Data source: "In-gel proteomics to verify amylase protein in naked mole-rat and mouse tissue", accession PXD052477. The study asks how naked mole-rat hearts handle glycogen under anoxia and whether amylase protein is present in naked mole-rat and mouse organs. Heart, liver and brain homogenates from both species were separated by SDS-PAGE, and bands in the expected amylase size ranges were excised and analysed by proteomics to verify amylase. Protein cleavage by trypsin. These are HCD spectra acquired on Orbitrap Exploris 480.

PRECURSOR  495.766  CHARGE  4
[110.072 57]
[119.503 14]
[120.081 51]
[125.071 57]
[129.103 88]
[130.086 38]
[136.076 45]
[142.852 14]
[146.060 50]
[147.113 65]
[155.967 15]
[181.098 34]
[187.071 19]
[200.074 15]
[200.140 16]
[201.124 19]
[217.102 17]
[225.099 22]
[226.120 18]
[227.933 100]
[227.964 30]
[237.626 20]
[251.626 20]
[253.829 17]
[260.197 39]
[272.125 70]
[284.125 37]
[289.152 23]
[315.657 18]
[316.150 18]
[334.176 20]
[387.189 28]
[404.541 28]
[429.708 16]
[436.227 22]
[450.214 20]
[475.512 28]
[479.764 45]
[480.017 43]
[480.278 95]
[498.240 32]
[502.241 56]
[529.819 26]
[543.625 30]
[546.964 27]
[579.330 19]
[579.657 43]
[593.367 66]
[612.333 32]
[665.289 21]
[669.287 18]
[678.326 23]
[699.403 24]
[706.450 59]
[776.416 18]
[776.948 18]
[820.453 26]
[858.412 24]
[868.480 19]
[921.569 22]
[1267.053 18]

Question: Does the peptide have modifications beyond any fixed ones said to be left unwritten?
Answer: Yes, oxidation on M1.

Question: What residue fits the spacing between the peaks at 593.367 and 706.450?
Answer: The separation is 113.083, consistent with leucine or isoleucine (L/I) at residue mass 113.084.

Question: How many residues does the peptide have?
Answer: Number of residues: 17.

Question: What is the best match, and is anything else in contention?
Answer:
1. M[+15.9949]PPSHQLDHSKLLGYLK, probability 99%

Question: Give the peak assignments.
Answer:
mz,ion
147.11,y(1)
260.20,y(2)
480.28,y(4)
593.37,y(5)
706.45,y(6)
921.57,y(8)
529.82,y(9) 2+
546.96,y(14) 3+
868.48,y(15) 2+
579.33,y(15) 3+
129.10,y(1)-H2O
130.09,y(1)-NH3
699.40,y(12)-NH3 2+
181.10,b(2)-CH4SO
502.24,b(5)-CH4SO
858.41,b(8)-CH4SO
217.10,a(2)
479.76,prec-CH4SO 4+
334.18,internal LGY
110.07,H immonium
136.08,Y immonium
480.02,prec-CH4SO 4+ iso1

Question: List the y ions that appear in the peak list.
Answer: y1, y2, y4, y5, y6, y8, y9, y14 and y15.

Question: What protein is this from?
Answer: Rho GTPase-activating protein 1 (Arhgap1, Q5FWK3, Mus musculus), residues 93 to 109; it is shared, with other genes numbering 2.

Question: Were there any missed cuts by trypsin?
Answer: 1, after K11.

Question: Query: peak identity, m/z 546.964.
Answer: mz=546.964; ion=y(14) 3+; description=the last 14 residues (SHQLDHSKLLGYLK), charge 3+